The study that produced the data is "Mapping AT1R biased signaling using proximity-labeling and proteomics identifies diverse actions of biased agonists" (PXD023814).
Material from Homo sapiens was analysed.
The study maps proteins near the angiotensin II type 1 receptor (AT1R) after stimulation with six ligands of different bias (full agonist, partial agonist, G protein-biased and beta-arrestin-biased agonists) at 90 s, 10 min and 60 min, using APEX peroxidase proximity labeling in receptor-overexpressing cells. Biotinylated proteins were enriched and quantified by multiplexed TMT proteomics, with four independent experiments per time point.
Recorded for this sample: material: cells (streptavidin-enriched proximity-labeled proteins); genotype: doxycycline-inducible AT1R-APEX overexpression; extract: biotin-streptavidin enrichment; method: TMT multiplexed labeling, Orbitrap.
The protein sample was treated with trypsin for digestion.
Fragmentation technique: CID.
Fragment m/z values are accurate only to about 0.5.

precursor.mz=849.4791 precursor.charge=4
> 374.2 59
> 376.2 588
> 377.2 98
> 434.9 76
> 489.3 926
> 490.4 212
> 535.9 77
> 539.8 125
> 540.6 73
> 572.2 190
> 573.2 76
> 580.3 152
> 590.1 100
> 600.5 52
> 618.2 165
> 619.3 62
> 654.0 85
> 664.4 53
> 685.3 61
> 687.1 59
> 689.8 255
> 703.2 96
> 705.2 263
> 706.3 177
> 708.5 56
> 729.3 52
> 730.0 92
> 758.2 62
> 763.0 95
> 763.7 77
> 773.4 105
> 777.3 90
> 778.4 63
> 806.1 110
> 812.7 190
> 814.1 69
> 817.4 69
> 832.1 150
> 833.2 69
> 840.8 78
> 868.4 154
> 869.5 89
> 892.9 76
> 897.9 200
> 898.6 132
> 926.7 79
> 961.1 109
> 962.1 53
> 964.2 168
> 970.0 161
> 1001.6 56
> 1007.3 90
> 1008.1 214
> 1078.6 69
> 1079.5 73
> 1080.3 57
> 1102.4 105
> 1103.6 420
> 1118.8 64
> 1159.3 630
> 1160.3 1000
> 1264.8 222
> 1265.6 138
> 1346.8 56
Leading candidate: [+229.1629]-TVYALPTIAFAFVC[+57.0215]HPSVLPIYSELK[+229.1629] [99%]
Modified residues: a TMT 6/10/11-plex tag on the N-terminus, carbamidomethylation on C14 and a TMT 6/10/11-plex tag on K26
Elemental formula: C157[13C]8H254N32[15N]2O40S
Error: +1.7 ppm
Bonds covered: 14 of 25
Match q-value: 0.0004
Source protein: Sodium-coupled neutral amino acid symporter 1 (SLC38A1, Q9H2H9)
Precursor neutral mass: 3393.887 Da
Order taken from the database: T1-A4, P6-A9, A11-F12, C14-H15, P16-V18, P20-I21
Fragment ions:
> 374.2 59 (unknown)
> 376.2 588 (y1)
> 377.2 98 (y1 13C)
> 434.9 76 (unknown)
> 489.3 926 (y2)
> 490.4 212 (y2 13C)
> 535.9 77 (unknown)
> 539.8 125 (y7²⁺)
> 540.6 73 (unknown)
> 572.2 190 (unknown)
> 573.2 76 (unknown)
> 580.3 152 (unknown)
> 590.1 100 (unknown)
> 600.5 52 (unknown)
> 618.2 165 (y3)
> 619.3 62 (y3 13C)
> 654.0 85 (b10²⁺)
> 664.4 53 (b4)
> 685.3 61 (unknown)
> 687.1 59 (unknown)
> 689.8 255 (unknown)
> 703.2 96 (unknown)
> 705.2 263 (y4)
> 706.3 177 (unknown)
> 708.5 56 (unknown)
> 729.3 52 (unknown)
> 730.0 92 (unknown)
> 758.2 62 (unknown)
> 763.0 95 (b12²⁺)
> 763.7 77 (unknown)
> 773.4 105 (unknown)
> 777.3 90 (b5)
> 778.4 63 (unknown)
> 806.1 110 (unknown)
> 812.7 190 (b13²⁺)
> 814.1 69 (unknown)
> 817.4 69 (unknown)
> 832.1 150 (unknown)
> 833.2 69 (unknown)
> 840.8 78 (unknown)
> 868.4 154 (y5)
> 869.5 89 (y5 13C)
> 892.9 76 (unknown)
> 897.9 200 (unknown)
> 898.6 132 (unknown)
> 926.7 79 (unknown)
> 961.1 109 (b15²⁺)
> 962.1 53 (unknown)
> 964.2 168 (unknown)
> 970.0 161 (unknown)
> 1001.6 56 (unknown)
> 1007.3 90 (unknown)
> 1008.1 214 (unknown)
> 1078.6 69 (y7)
> 1079.5 73 (unknown)
> 1080.3 57 (unknown)
> 1102.4 105 (b18²⁺)
> 1103.6 420 (unknown)
> 1118.8 64 (y17²⁺)
> 1159.3 630 (b19²⁺)
> 1160.3 1000 (unknown)
> 1264.8 222 (unknown)
> 1265.6 138 (unknown)
> 1346.8 56 (unknown)